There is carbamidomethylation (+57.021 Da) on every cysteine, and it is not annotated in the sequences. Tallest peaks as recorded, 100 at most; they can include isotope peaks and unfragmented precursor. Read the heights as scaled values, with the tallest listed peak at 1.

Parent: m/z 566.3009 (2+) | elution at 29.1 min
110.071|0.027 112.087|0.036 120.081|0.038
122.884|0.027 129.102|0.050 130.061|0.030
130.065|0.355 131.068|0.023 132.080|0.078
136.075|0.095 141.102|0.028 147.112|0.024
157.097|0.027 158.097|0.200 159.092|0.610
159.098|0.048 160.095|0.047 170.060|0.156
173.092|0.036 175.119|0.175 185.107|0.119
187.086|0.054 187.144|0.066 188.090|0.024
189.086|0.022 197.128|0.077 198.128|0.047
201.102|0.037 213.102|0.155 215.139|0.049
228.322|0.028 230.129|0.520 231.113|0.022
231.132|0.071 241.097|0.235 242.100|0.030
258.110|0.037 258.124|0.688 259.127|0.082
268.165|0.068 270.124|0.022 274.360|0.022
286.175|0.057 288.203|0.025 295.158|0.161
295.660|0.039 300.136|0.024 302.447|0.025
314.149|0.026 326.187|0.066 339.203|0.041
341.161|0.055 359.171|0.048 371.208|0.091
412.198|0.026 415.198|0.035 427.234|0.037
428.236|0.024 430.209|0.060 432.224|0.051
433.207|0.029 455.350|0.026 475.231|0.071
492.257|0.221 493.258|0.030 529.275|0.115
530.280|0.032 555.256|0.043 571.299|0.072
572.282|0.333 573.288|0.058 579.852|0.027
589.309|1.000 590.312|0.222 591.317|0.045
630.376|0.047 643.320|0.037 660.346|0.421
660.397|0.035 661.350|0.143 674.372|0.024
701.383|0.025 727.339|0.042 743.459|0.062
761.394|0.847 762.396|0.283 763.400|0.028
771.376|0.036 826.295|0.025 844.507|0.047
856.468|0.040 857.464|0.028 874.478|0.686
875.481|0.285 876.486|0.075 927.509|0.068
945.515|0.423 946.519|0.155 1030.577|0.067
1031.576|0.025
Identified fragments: 175.119 = y1 | 492.257 = y4 | 589.309 = y5 | 295.158 = y5 2+ | 660.346 = y6 | 761.394 = y7 | 874.478 = y8 | 945.515 = y9 | 258.124 = b2 | 371.208 = b3 | 475.231 = y4-NH3 | 572.282 = y5-NH3 | 643.320 = y6-NH3 | 856.468 = y8-H2O | 927.509 = y9-H2O | 230.129 = a2 | 173.092 = int(TA) | 187.144 = int(LT-CO) | 197.128 = int(LT-H2O) | 215.139 = int(LT) | 268.165 = int(ALT-H2O) | 286.175 = int(ALT) | 415.198 = int(PPGY) | 112.087 = imm. R-NH3 | 136.075 = imm. Y | 159.092 = imm. W | 160.095 = imm. W isotope | 231.132 = a2 isotope | 259.127 = b2 isotope | 295.660 = y5 2+ isotope | 493.258 = y4 isotope | 573.288 = y5-NH3 isotope | 590.312 = y5 isotope | 591.317 = y5 2nd isotope | 661.350 = y6 isotope | 762.396 = y7 isotope | 763.400 = y7 2nd isotope | 857.464 = y8-H2O isotope | 875.481 = y8 isotope | 876.486 = y8 2nd isotope | 946.519 = y9 isotope
Likeliest peptide: WALTAPPGYR
How sure: 0.99
Also possible: -
Mods: none | Molecular formula: C54H78N14O13 | Monoisotopic mass: 1130.5873 Da | Explained intensity: 72% | Cleavages seen: 7 of 9

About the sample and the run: The proteins had been digested by trypsin. Acquired on Q Exactive.